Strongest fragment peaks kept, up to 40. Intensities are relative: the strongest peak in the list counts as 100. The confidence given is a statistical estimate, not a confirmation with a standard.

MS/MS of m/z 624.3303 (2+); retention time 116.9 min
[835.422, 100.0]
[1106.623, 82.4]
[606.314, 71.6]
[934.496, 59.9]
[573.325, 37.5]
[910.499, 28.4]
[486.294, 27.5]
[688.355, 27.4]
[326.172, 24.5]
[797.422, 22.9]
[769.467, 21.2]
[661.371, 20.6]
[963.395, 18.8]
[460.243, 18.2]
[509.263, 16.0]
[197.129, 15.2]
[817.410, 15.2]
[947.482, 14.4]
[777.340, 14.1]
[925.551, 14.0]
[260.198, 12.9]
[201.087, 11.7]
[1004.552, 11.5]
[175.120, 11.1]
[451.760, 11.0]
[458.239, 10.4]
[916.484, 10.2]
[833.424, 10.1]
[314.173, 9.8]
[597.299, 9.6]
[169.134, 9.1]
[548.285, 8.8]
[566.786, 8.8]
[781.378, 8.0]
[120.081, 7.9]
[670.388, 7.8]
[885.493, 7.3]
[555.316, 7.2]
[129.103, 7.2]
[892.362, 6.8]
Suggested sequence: EALVFDSPELK
Match confidence: 99%
Matched intensity: 40%
Bond coverage: 7 of 10
Source protein: Eukaryotic translation initiation factor 5,putative (BN1205_104450, B9QJT4)
Residues the ladder does not order: E1-A2, P8-E9, L10-K11
Peak identities: 120.081 imm F; 129.103 y1-H2O; 201.087 b2; 260.198 y2; 314.173 b3; 486.294 y4; 555.316 y5-H2O; 573.325 y5; 688.355 y6; 817.410 y7-H2O; 835.422 y7; 916.484 y8-H2O; 934.496 y8
Probably co-isolated: HPEALLPFADDEEQTR, 3+, precursor 623.30. Ions: 175.120 y1; 548.285 b5; 661.371 b6; 777.340 y6; 892.362 y7

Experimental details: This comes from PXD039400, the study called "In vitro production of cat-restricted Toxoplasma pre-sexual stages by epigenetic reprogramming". Species in the dataset: Homo sapiens and Toxoplasma gondii RH. Sample conditions: strain: RH AP2XII-1 mAID / AP2XI-2 mAID; material: infected human foreskin fibroblast cells; genotype: AP2XII-1 and AP2XI-2 conditional double knockdown (auxin-inducible degron); treatment: indole-3-acetic acid (AP2 depletion); time: 48 h; medium: DMEM with 10% fetal bovine serum. enzyme=trypsin. The instrument was Q Exactive HF.